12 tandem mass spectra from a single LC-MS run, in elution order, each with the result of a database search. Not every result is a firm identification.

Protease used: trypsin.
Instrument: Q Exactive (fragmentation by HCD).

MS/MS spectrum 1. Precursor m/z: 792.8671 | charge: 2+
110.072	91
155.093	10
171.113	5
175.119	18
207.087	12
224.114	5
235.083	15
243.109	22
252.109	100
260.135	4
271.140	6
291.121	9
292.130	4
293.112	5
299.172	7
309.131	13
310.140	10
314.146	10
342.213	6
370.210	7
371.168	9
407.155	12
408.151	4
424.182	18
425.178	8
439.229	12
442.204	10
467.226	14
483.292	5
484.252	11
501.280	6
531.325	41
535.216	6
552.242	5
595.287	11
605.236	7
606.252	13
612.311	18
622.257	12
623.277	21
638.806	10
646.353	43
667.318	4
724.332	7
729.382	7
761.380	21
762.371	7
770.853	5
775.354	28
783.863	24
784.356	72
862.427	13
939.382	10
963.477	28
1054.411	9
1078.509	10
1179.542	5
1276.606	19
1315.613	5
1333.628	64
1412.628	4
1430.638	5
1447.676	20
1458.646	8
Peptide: HNGPTDTTN(deam)DGTVVR
Confidence: very high, 99%
PTMs: deamidation on N9
Cleavages seen: 11 of 14
Fragment annotation:
110.072	91	Imm-H
155.093	10	n/a
171.113	5	n/a
175.119	18	y1
207.087	12	n/a
224.114	5	a2
235.083	15	b2-NH3
243.109	22	n/a
252.109	100	b2
260.135	4	n/a
271.140	6	n/a
291.121	9	b3-H2O
292.130	4	n/a
293.112	5	n/a
299.172	7	n/a
309.131	13	b3
310.140	10	n/a
314.146	10	n/a
342.213	6	n/a
370.210	7	n/a
371.168	9	n/a
407.155	12	n/a
408.151	4	n/a
424.182	18	n/a
425.178	8	n/a
439.229	12	n/a
442.204	10	n/a
467.226	14	n/a
483.292	5	n/a
484.252	11	n/a
501.280	6	n/a
531.325	41	y5
535.216	6	n/a
552.242	5	n/a
595.287	11	n/a
605.236	7	b6-NH3
606.252	13	n/a
612.311	18	n/a
622.257	12	b6
623.277	21	n/a
638.806	10	y12 2+
646.353	43	y6
667.318	4	y13 2+
724.332	7	y14 2+
729.382	7	n/a
761.380	21	y7
762.371	7	n/a
770.853	5	n/a
775.354	28	n/a
783.863	24	prec-H2O 2+
784.356	72	prec-NH3 2+
862.427	13	y8
939.382	10	b9
963.477	28	y9
1054.411	9	b10
1078.509	10	y10
1179.542	5	y11
1276.606	19	y12
1315.613	5	y13-H2O
1333.628	64	y13
1412.628	4	n/a
1430.638	5	y14-NH3
1447.676	20	y14
1458.646	8	n/a

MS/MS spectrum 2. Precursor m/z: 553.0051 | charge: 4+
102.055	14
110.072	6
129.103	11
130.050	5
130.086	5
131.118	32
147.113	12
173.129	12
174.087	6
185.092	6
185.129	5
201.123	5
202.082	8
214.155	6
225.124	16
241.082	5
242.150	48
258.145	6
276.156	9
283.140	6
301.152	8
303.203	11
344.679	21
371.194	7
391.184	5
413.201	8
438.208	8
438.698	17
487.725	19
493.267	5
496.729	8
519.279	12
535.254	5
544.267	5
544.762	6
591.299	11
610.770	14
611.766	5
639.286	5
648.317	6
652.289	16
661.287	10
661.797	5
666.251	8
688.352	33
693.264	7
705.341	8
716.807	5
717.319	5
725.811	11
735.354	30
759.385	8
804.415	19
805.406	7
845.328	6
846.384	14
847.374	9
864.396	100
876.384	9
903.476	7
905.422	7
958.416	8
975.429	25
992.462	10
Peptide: VTHESSAH(cam)EGQTEAPSIDEK
Confidence: very low, 15%
Alternatives: VTH(cam)ESSAHEGQTEAPSIDEK, very low, 15%
The fragments leave the site open.
Fragment annotation for the leading candidate:
102.055	14	Imm-E
110.072	6	Imm-H
129.103	11	y1-H2O
130.050	5	n/a
130.086	5	y1-NH3
131.118	32	n/a
147.113	12	y1
173.129	12	a2
174.087	6	n/a
185.092	6	n/a
185.129	5	n/a
201.123	5	b2
202.082	8	n/a
214.155	6	n/a
225.124	16	n/a
241.082	5	n/a
242.150	48	n/a
258.145	6	y2-H2O
276.156	9	y2
283.140	6	n/a
301.152	8	n/a
303.203	11	n/a
344.679	21	y6 2+
371.194	7	y7-H2O 2+
391.184	5	y3
413.201	8	int(PSID)
438.208	8	n/a
438.698	17	n/a
487.725	19	n/a
493.267	5	n/a
496.729	8	n/a
519.279	12	n/a
535.254	5	n/a
544.267	5	n/a
544.762	6	n/a
591.299	11	y5
610.770	14	b11 2+
611.766	5	n/a
639.286	5	n/a
648.317	6	n/a
652.289	16	b12-H2O 2+
661.287	10	b12 2+
661.797	5	n/a
666.251	8	n/a
688.352	33	y6
693.264	7	n/a
705.341	8	n/a
716.807	5	b13-H2O 2+
717.319	5	n/a
725.811	11	b13 2+
735.354	30	n/a
759.385	8	y7
804.415	19	n/a
805.406	7	n/a
845.328	6	n/a
846.384	14	n/a
847.374	9	n/a
864.396	100	n/a
876.384	9	n/a
903.476	7	n/a
905.422	7	n/a
958.416	8	b18-H2O 2+
975.429	25	n/a
992.462	10	n/a

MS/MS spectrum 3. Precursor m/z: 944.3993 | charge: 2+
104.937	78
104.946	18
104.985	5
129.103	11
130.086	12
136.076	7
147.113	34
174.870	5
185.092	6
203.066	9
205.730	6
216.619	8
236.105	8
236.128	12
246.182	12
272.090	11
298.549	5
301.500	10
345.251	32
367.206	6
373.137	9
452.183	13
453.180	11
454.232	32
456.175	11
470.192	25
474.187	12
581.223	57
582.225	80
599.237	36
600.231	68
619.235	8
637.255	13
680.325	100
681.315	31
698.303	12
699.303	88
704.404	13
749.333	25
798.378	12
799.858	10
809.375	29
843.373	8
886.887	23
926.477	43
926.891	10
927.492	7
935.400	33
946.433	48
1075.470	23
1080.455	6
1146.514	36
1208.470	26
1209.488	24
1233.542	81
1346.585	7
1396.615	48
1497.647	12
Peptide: N(deam)SSTTYSAEHEPESGYK
Confidence: high, 90%
PTMs: deamidation on N1
Cleavages seen: 13 of 16
Fragment annotation:
104.937	78	n/a
104.946	18	n/a
104.985	5	n/a
129.103	11	y1-H2O
130.086	12	y1-NH3
136.076	7	Imm-Y
147.113	34	y1
174.870	5	n/a
185.092	6	n/a
203.066	9	b2
205.730	6	n/a
216.619	8	n/a
236.105	8	n/a
236.128	12	n/a
246.182	12	n/a
272.090	11	b3-H2O
298.549	5	n/a
301.500	10	n/a
345.251	32	n/a
367.206	6	n/a
373.137	9	b4-H2O
452.183	13	n/a
453.180	11	n/a
454.232	32	y4
456.175	11	n/a
470.192	25	n/a
474.187	12	b5-H2O
581.223	57	n/a
582.225	80	n/a
599.237	36	n/a
600.231	68	n/a
619.235	8	n/a
637.255	13	b6-H2O
680.325	100	y6
681.315	31	n/a
698.303	12	n/a
699.303	88	n/a
704.404	13	n/a
749.333	25	y13 2+
798.378	12	n/a
799.858	10	y14 2+
809.375	29	y7
843.373	8	y15 2+
886.887	23	y16 2+
926.477	43	n/a
926.891	10	n/a
927.492	7	n/a
935.400	33	prec-H2O 2+
946.433	48	y8
1075.470	23	y9
1080.455	6	n/a
1146.514	36	y10
1208.470	26	b11
1209.488	24	n/a
1233.542	81	y11
1346.585	7	n/a
1396.615	48	y12
1497.647	12	y13

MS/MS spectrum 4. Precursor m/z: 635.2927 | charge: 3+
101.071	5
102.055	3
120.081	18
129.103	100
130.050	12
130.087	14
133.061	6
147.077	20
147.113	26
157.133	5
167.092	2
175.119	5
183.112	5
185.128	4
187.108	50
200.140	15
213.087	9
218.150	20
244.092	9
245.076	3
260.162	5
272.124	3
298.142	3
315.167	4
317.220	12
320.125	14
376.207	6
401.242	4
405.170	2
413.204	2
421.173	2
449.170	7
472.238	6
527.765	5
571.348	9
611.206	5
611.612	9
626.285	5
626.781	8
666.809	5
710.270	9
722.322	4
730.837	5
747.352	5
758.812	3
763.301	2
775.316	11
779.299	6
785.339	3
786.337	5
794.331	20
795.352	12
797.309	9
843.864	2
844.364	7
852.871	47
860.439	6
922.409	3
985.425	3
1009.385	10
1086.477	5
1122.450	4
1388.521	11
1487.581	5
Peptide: AKDEQYDH(cam)LDEADVAK
Confidence: high, 90%
PTMs: carbamidomethylation on H8
Cleavages seen: 11 of 15
Protein's organism: Gallus gallus
Fragment annotation:
101.071	5	Imm-Q
102.055	3	Imm-E
120.081	18	n/a
129.103	100	y1-H2O
130.050	12	n/a
130.087	14	y1-NH3
133.061	6	n/a
147.077	20	n/a
147.113	26	y1
157.133	5	n/a
167.092	2	n/a
175.119	5	n/a
183.112	5	b2-NH3
185.128	4	n/a
187.108	50	n/a
200.140	15	b2
213.087	9	n/a
218.150	20	y2
244.092	9	n/a
245.076	3	n/a
260.162	5	n/a
272.124	3	n/a
298.142	3	b3-NH3
315.167	4	b3
317.220	12	y3
320.125	14	n/a
376.207	6	n/a
401.242	4	n/a
405.170	2	n/a
413.204	2	n/a
421.173	2	int(EQY)
449.170	7	n/a
472.238	6	n/a
527.765	5	y9 2+
571.348	9	n/a
611.206	5	n/a
611.612	9	y15 3+
626.285	5	n/a
626.781	8	n/a
666.809	5	y11 2+
710.270	9	n/a
722.322	4	y12-NH3 2+
730.837	5	y12 2+
747.352	5	y7
758.812	3	n/a
763.301	2	n/a
775.316	11	n/a
779.299	6	n/a
785.339	3	n/a
786.337	5	n/a
794.331	20	b13 2+
795.352	12	y13 2+
797.309	9	n/a
843.864	2	b14 2+
844.364	7	y14-NH3 2+
852.871	47	y14 2+
860.439	6	y8
922.409	3	n/a
985.425	3	n/a
1009.385	10	n/a
1086.477	5	n/a
1122.450	4	n/a
1388.521	11	n/a
1487.581	5	n/a

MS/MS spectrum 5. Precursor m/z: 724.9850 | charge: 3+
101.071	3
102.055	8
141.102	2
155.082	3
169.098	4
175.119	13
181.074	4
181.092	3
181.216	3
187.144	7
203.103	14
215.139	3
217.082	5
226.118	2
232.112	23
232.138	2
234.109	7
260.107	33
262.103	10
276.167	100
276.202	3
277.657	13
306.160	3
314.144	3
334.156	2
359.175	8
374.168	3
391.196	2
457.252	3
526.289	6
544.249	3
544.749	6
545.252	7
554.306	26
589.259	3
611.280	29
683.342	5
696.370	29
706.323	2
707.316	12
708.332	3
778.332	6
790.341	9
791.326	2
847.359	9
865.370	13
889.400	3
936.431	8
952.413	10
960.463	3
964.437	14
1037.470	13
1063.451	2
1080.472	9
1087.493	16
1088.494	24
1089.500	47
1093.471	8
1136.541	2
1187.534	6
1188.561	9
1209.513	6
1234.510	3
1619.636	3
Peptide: VREDYDSVEQD(-h2o)GDEPGPQR
Confidence: low, 45%
Alternatives: VREDYDSVEQDGD(-h2o)EPGPQR, low, 45%
The fragments leave the site open.
Protein's organism: Gallus gallus
Fragment annotation for the leading candidate:
101.071	3	Imm-Q
102.055	8	Imm-E
141.102	2	n/a
155.082	3	n/a
169.098	4	n/a
175.119	13	y1
181.074	4	n/a
181.092	3	n/a
181.216	3	n/a
187.144	7	n/a
203.103	14	n/a
215.139	3	n/a
217.082	5	n/a
226.118	2	n/a
232.112	23	n/a
232.138	2	n/a
234.109	7	n/a
260.107	33	n/a
262.103	10	n/a
276.167	100	n/a
276.202	3	n/a
277.657	13	y5 2+
306.160	3	n/a
314.144	3	n/a
334.156	2	n/a
359.175	8	n/a
374.168	3	n/a
391.196	2	n/a
457.252	3	y4
526.289	6	n/a
544.249	3	n/a
544.749	6	n/a
545.252	7	n/a
554.306	26	y5
589.259	3	n/a
611.280	29	b10 2+
683.342	5	y6
696.370	29	n/a
706.323	2	n/a
707.316	12	n/a
708.332	3	n/a
778.332	6	b6
790.341	9	n/a
791.326	2	n/a
847.359	9	b7-H2O
865.370	13	b7
889.400	3	n/a
936.431	8	n/a
952.413	10	y9
960.463	3	n/a
964.437	14	b8
1037.470	13	n/a
1063.451	2	y10-NH3
1080.472	9	y10
1087.493	16	n/a
1088.494	24	n/a
1089.500	47	n/a
1093.471	8	b9
1136.541	2	n/a
1187.534	6	n/a
1188.561	9	n/a
1209.513	6	y11
1234.510	3	n/a
1619.636	3	b14

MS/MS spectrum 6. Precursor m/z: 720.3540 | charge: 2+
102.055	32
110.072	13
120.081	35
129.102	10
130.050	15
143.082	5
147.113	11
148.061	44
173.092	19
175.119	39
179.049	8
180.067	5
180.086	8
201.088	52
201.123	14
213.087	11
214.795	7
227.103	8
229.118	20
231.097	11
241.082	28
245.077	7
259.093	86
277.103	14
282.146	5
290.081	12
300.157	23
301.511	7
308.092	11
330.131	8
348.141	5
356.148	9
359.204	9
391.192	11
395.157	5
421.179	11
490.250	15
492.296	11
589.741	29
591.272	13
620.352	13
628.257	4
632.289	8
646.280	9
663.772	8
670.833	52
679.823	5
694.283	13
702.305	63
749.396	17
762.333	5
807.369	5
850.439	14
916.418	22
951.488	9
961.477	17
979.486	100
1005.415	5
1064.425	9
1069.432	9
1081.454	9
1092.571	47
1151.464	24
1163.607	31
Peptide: VVVH(cam)QETEIAEE
Confidence: moderate, 70%
Fragment annotation:
102.055	32	Imm-E
110.072	13	Imm-H
120.081	35	n/a
129.102	10	n/a
130.050	15	y1-H2O
143.082	5	n/a
147.113	11	n/a
148.061	44	y1
173.092	19	int(AE-CO)
175.119	39	n/a
179.049	8	n/a
180.067	5	n/a
180.086	8	n/a
201.088	52	int(AE)
201.123	14	n/a
213.087	11	int(ET-H2O)
214.795	7	n/a
227.103	8	n/a
229.118	20	n/a
231.097	11	int(ET)
241.082	28	n/a
245.077	7	n/a
259.093	86	y2-H2O
277.103	14	y2
282.146	5	n/a
290.081	12	n/a
300.157	23	n/a
301.511	7	n/a
308.092	11	n/a
330.131	8	y3-H2O
348.141	5	y3
356.148	9	n/a
359.204	9	n/a
391.192	11	n/a
395.157	5	n/a
421.179	11	n/a
490.250	15	b8 2+
492.296	11	b4
589.741	29	n/a
591.272	13	n/a
620.352	13	b5
628.257	4	n/a
632.289	8	n/a
646.280	9	n/a
663.772	8	n/a
670.833	52	n/a
679.823	5	n/a
694.283	13	n/a
702.305	63	n/a
749.396	17	b6
762.333	5	n/a
807.369	5	n/a
850.439	14	b7
916.418	22	n/a
951.488	9	a8
961.477	17	b8-H2O
979.486	100	b8
1005.415	5	n/a
1064.425	9	n/a
1069.432	9	n/a
1081.454	9	n/a
1092.571	47	b9
1151.464	24	n/a
1163.607	31	b10

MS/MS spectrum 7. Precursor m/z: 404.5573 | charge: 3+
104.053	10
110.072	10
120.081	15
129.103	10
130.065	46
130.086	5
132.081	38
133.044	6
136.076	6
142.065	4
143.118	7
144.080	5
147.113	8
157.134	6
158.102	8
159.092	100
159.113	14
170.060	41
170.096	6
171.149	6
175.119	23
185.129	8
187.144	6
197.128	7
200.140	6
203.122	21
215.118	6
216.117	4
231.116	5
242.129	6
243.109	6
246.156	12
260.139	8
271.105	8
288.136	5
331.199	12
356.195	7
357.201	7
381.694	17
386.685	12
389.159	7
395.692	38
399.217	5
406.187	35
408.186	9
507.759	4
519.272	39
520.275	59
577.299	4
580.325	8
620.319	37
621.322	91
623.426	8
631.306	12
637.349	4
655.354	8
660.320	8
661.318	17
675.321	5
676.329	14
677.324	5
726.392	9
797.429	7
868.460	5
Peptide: MVLAAAGGISH(cam)K
Confidence: very low, 35%
Fragment annotation:
104.053	10	Imm-M
110.072	10	Imm-H
120.081	15	n/a
129.103	10	y1-H2O
130.065	46	n/a
130.086	5	y1-NH3
132.081	38	n/a
133.044	6	n/a
136.076	6	n/a
142.065	4	n/a
143.118	7	n/a
144.080	5	n/a
147.113	8	y1
157.134	6	n/a
158.102	8	n/a
159.092	100	n/a
159.113	14	n/a
170.060	41	n/a
170.096	6	n/a
171.149	6	n/a
175.119	23	n/a
185.129	8	n/a
187.144	6	n/a
197.128	7	n/a
200.140	6	n/a
203.122	21	a2
215.118	6	n/a
216.117	4	n/a
231.116	5	b2
242.129	6	n/a
243.109	6	n/a
246.156	12	n/a
260.139	8	n/a
271.105	8	n/a
288.136	5	n/a
331.199	12	n/a
356.195	7	n/a
357.201	7	n/a
381.694	17	n/a
386.685	12	n/a
389.159	7	n/a
395.692	38	n/a
399.217	5	y8 2+
406.187	35	n/a
408.186	9	n/a
507.759	4	n/a
519.272	39	n/a
520.275	59	n/a
577.299	4	n/a
580.325	8	y5-H2O
620.319	37	n/a
621.322	91	n/a
623.426	8	n/a
631.306	12	n/a
637.349	4	y6-H2O
655.354	8	y6
660.320	8	n/a
661.318	17	n/a
675.321	5	n/a
676.329	14	n/a
677.324	5	n/a
726.392	9	y7
797.429	7	y8
868.460	5	y9

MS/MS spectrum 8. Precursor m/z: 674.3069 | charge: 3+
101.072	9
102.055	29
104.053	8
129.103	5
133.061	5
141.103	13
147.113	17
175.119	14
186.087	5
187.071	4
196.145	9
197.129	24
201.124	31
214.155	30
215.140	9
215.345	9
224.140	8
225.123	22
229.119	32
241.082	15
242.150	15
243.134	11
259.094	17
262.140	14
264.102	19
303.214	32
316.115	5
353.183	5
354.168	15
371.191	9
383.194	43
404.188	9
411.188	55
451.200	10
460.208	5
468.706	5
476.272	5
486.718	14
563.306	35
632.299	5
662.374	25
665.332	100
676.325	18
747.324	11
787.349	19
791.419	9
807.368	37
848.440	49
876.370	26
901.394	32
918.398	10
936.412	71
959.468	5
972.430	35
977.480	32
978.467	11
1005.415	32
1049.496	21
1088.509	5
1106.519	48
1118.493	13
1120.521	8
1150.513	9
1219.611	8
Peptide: K(cam)EDEDINAIEMEEDKR
Confidence: very low, 25%
Alternatives: KE(cam)DEDINAIEMEEDKR, very low, 20%; KEDE(cam)DINAIEMEEDKR, very low, 15%; KEDED(cam)INAIEMEEDKR, very low, 5%
The fragments leave the site open.
Fragment annotation for the leading candidate:
101.072	9	n/a
102.055	29	Imm-E
104.053	8	Imm-M
129.103	5	n/a
133.061	5	n/a
141.103	13	n/a
147.113	17	n/a
175.119	14	y1
186.087	5	n/a
187.071	4	n/a
196.145	9	n/a
197.129	24	n/a
201.124	31	n/a
214.155	30	n/a
215.140	9	n/a
215.345	9	n/a
224.140	8	n/a
225.123	22	n/a
229.119	32	n/a
241.082	15	n/a
242.150	15	n/a
243.134	11	n/a
259.094	17	n/a
262.140	14	n/a
264.102	19	n/a
303.214	32	y2
316.115	5	n/a
353.183	5	n/a
354.168	15	n/a
371.191	9	n/a
383.194	43	n/a
404.188	9	y6 2+
411.188	55	n/a
451.200	10	b7 2+
460.208	5	n/a
468.706	5	y7 2+
476.272	5	n/a
486.718	14	b8 2+
563.306	35	n/a
632.299	5	n/a
662.374	25	n/a
665.332	100	y11-H2O 2+
676.325	18	y5
747.324	11	n/a
787.349	19	b6
791.419	9	n/a
807.368	37	y6
848.440	49	n/a
876.370	26	n/a
901.394	32	b7
918.398	10	y15 2+
936.412	71	y7
959.468	5	n/a
972.430	35	b8
977.480	32	n/a
978.467	11	n/a
1005.415	32	n/a
1049.496	21	y8
1088.509	5	n/a
1106.519	48	n/a
1118.493	13	n/a
1120.521	8	n/a
1150.513	9	n/a
1219.611	8	n/a

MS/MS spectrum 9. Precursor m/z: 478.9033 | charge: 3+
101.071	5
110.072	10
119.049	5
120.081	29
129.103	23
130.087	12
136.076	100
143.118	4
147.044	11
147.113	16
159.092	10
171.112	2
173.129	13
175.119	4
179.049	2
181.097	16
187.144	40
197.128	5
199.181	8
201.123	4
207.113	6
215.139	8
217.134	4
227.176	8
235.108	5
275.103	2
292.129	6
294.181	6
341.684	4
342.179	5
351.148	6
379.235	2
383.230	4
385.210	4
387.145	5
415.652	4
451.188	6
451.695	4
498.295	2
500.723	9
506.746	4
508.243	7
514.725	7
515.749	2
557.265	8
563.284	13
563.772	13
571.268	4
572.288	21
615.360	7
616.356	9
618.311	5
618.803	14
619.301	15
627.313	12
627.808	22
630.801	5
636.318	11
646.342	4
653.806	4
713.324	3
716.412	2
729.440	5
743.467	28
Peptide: YQLSQDGVVLFK with a calcium ion in place of two protons (+37.947 Da); the site is not settled
Confidence: low, 40%
Fragment annotation:
101.071	5	Imm-Q
110.072	10	n/a
119.049	5	n/a
120.081	29	Imm-F
129.103	23	y1-H2O
130.087	12	y1-NH3
136.076	100	Imm-Y
143.118	4	n/a
147.044	11	n/a
147.113	16	y1
159.092	10	n/a
171.112	2	n/a
173.129	13	int(LS-CO)
175.119	4	n/a
179.049	2	n/a
181.097	16	n/a
187.144	40	n/a
197.128	5	n/a
199.181	8	n/a
201.123	4	int(LS)
207.113	6	n/a
215.139	8	n/a
217.134	4	n/a
227.176	8	n/a
235.108	5	n/a
275.103	2	b2-NH3
292.129	6	b2
294.181	6	y2
341.684	4	n/a
342.179	5	n/a
351.148	6	n/a
379.235	2	n/a
383.230	4	n/a
385.210	4	n/a
387.145	5	n/a
415.652	4	n/a
451.188	6	n/a
451.695	4	n/a
498.295	2	n/a
500.723	9	n/a
506.746	4	y9-H2O 2+
508.243	7	n/a
514.725	7	n/a
515.749	2	y9 2+
557.265	8	n/a
563.284	13	y10-H2O 2+
563.772	13	y10-NH3 2+
571.268	4	n/a
572.288	21	y10 2+
615.360	7	n/a
616.356	9	n/a
618.311	5	n/a
618.803	14	n/a
619.301	15	n/a
627.313	12	y11-H2O 2+
627.808	22	y11-NH3 2+
630.801	5	n/a
636.318	11	y11 2+
646.342	4	n/a
653.806	4	n/a
713.324	3	n/a
716.412	2	n/a
729.440	5	n/a
743.467	28	n/a

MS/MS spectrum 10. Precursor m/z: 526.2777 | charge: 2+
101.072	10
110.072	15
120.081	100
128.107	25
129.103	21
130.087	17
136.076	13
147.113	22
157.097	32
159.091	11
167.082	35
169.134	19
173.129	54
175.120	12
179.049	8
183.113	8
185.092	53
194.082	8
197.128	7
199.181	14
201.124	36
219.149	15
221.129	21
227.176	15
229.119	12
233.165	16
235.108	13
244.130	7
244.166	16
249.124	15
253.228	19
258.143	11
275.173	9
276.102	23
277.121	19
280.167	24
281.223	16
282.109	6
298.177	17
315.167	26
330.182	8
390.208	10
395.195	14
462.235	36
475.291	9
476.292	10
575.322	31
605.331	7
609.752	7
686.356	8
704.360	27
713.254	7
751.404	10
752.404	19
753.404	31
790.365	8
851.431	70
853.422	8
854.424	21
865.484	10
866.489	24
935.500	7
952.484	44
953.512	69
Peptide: VTFELFAD(-h2o)K
Confidence: high, 90%
PTMs: dehydration on D8
Cleavages seen: 8 of 8
Protein's organism: Gallus gallus
Fragment annotation:
101.072	10	n/a
110.072	15	n/a
120.081	100	Imm-F
128.107	25	n/a
129.103	21	y1-H2O
130.087	17	y1-NH3
136.076	13	n/a
147.113	22	y1
157.097	32	n/a
159.091	11	n/a
167.082	35	n/a
169.134	19	n/a
173.129	54	a2
175.120	12	n/a
179.049	8	n/a
183.113	8	b2-H2O
185.092	53	n/a
194.082	8	n/a
197.128	7	n/a
199.181	14	n/a
201.124	36	b2
219.149	15	n/a
221.129	21	n/a
227.176	15	n/a
229.119	12	n/a
233.165	16	n/a
235.108	13	n/a
244.130	7	y2
244.166	16	n/a
249.124	15	n/a
253.228	19	n/a
258.143	11	n/a
275.173	9	n/a
276.102	23	n/a
277.121	19	n/a
280.167	24	n/a
281.223	16	n/a
282.109	6	n/a
298.177	17	n/a
315.167	26	y3
330.182	8	b3-H2O
390.208	10	n/a
395.195	14	n/a
462.235	36	y4
475.291	9	n/a
476.292	10	n/a
575.322	31	y5
605.331	7	n/a
609.752	7	n/a
686.356	8	y6-H2O
704.360	27	y6
713.254	7	n/a
751.404	10	n/a
752.404	19	n/a
753.404	31	n/a
790.365	8	n/a
851.431	70	y7
853.422	8	n/a
854.424	21	n/a
865.484	10	n/a
866.489	24	n/a
935.500	7	n/a
952.484	44	y8
953.512	69	n/a

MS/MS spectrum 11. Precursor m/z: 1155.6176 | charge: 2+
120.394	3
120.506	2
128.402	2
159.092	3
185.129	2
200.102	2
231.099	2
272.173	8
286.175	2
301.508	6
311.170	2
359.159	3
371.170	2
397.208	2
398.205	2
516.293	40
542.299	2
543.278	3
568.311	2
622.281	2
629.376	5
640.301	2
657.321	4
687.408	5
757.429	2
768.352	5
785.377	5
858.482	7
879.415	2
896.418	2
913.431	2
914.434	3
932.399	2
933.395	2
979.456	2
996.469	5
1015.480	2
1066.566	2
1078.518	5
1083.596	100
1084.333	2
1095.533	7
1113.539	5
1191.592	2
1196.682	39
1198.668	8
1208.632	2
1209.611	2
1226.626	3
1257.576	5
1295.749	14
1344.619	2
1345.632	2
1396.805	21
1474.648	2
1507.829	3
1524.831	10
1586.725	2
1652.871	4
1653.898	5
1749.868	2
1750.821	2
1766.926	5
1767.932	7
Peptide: ALTEQNQQTVLPQTQIPFPR via the M+1 peak
Confidence: very high, 99%
PTMs: none
Cleavages seen: 14 of 19
Protein's organism: Gallus gallus
Fragment annotation:
120.394	3	n/a
120.506	2	n/a
128.402	2	n/a
159.092	3	n/a
185.129	2	b2
200.102	2	n/a
231.099	2	int(TE)
272.173	8	y2
286.175	2	b3
301.508	6	n/a
311.170	2	n/a
359.159	3	int(TEQ)
371.170	2	int(QNQ)
397.208	2	b4-H2O
398.205	2	n/a
516.293	40	y4
542.299	2	n/a
543.278	3	b5
568.311	2	int(PQTQI)
622.281	2	n/a
629.376	5	y5
640.301	2	b6-NH3
657.321	4	b6
687.408	5	n/a
757.429	2	y6
768.352	5	b7-NH3
785.377	5	b7
858.482	7	y7
879.415	2	n/a
896.418	2	b8-NH3
913.431	2	b8
914.434	3	b8 13C
932.399	2	n/a
933.395	2	n/a
979.456	2	n/a
996.469	5	b9-H2O
1015.480	2	n/a
1066.566	2	y9-NH3
1078.518	5	n/a
1083.596	100	y9
1084.333	2	n/a
1095.533	7	b10-H2O
1113.539	5	b10
1191.592	2	n/a
1196.682	39	y10
1198.668	8	n/a
1208.632	2	b11-H2O
1209.611	2	b11-NH3
1226.626	3	b11
1257.576	5	n/a
1295.749	14	y11
1344.619	2	n/a
1345.632	2	n/a
1396.805	21	y12
1474.648	2	n/a
1507.829	3	y13-NH3
1524.831	10	y13
1586.725	2	n/a
1652.871	4	n/a
1653.898	5	n/a
1749.868	2	n/a
1750.821	2	n/a
1766.926	5	y15
1767.932	7	y15 13C

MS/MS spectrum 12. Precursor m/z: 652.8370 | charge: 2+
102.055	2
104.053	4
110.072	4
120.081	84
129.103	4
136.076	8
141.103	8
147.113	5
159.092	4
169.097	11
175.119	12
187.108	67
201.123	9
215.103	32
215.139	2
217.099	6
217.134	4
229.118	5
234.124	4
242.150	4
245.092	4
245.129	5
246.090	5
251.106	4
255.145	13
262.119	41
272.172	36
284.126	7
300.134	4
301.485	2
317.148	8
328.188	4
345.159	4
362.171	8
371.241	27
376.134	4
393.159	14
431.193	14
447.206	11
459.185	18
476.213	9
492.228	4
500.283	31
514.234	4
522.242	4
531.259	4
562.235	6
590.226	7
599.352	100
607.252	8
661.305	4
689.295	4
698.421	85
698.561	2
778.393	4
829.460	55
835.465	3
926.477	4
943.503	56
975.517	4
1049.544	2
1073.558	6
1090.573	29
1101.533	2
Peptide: N(deam)VFNMVVEVPR
Confidence: high, 95%
PTMs: deamidation on N1
Cleavages seen: 9 of 10
Fragment annotation:
102.055	2	Imm-E
104.053	4	Imm-M
110.072	4	n/a
120.081	84	Imm-F
129.103	4	n/a
136.076	8	n/a
141.103	8	n/a
147.113	5	n/a
159.092	4	n/a
169.097	11	n/a
175.119	12	y1
187.108	67	a2
201.123	9	int(VE-CO)
215.103	32	b2
215.139	2	n/a
217.099	6	n/a
217.134	4	n/a
229.118	5	int(VE)
234.124	4	int(FN-CO)
242.150	4	n/a
245.092	4	n/a
245.129	5	n/a
246.090	5	int(NM)
251.106	4	n/a
255.145	13	y2-NH3
262.119	41	int(FN)
272.172	36	y2
284.126	7	n/a
300.134	4	n/a
301.485	2	n/a
317.148	8	n/a
328.188	4	int(VVE)
345.159	4	int(NMV)
362.171	8	b3
371.241	27	y3
376.134	4	n/a
393.159	14	int(FNM)
431.193	14	n/a
447.206	11	n/a
459.185	18	b4-NH3
476.213	9	b4
492.228	4	int(VFNM)
500.283	31	y4
514.234	4	n/a
522.242	4	n/a
531.259	4	n/a
562.235	6	n/a
590.226	7	b5-NH3
599.352	100	y5
607.252	8	b5
661.305	4	n/a
689.295	4	b6-NH3
698.421	85	y6
698.561	2	n/a
778.393	4	n/a
829.460	55	y7
835.465	3	n/a
926.477	4	y8-NH3
943.503	56	y8
975.517	4	n/a
1049.544	2	n/a
1073.558	6	n/a
1090.573	29	y9
1101.533	2	n/a